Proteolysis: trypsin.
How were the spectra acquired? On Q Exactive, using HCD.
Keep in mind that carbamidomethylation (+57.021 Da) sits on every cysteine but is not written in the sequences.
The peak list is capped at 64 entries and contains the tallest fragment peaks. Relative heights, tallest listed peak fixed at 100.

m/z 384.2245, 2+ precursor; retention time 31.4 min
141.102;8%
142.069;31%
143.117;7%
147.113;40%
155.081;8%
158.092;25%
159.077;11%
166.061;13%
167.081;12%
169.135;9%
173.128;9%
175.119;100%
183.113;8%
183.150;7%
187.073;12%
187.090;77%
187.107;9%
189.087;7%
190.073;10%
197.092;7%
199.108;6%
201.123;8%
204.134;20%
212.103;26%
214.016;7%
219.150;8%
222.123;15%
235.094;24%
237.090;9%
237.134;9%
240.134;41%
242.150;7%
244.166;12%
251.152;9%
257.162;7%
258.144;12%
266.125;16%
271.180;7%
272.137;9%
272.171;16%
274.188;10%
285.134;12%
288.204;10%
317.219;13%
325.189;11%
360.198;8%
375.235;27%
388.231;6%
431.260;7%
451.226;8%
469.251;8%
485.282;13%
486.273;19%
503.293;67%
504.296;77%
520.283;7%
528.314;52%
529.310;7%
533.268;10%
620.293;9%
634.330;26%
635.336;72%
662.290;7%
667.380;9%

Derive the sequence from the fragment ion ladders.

Converting the precursor at m/z 384.2245 (2+) to neutral mass gives 766.434 Da.

y ions in order from the C-terminus, measured from water plus a proton (19.018):
y1 147.113: +128.095 = K
y2 204.134: +57.021 = G
y3 317.219: +113.085 = L/I
y4 431.260: +114.041 = N
y5 528.314: +97.054 = P
Gap from the last y ion to MH+: 239.13 = a gap (residues unknown)

b-ion ladder, read starting at the N-terminus, from a single proton (1.007):
b? 240.134: +239.127 = a gap (residues unknown)
b? 451.226: +211.092 = a gap that may be N + P (this step gives no order)
Last b -> MH+ - H2O (whole peptide): 298.21 = a gap (residues unknown)

Putting the steps together: [239.127 Da]PNLGK. This is not a full sequence. Any L could be I.

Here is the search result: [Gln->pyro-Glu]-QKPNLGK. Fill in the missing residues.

- [Gln->pyro-Glu]-QK: calculated 239.127, observed 239.127
Calculated mass 766.434 Da; observed 766.434 Da.

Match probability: 99%
Peak annotations: 147.113 (y1), 187.107 (y2-NH3), 204.134 (y2), 222.123 (b2-H2O), 240.134 (b2), 317.219 (y3), 431.260 (y4), 451.226 (b4), 528.314 (y5)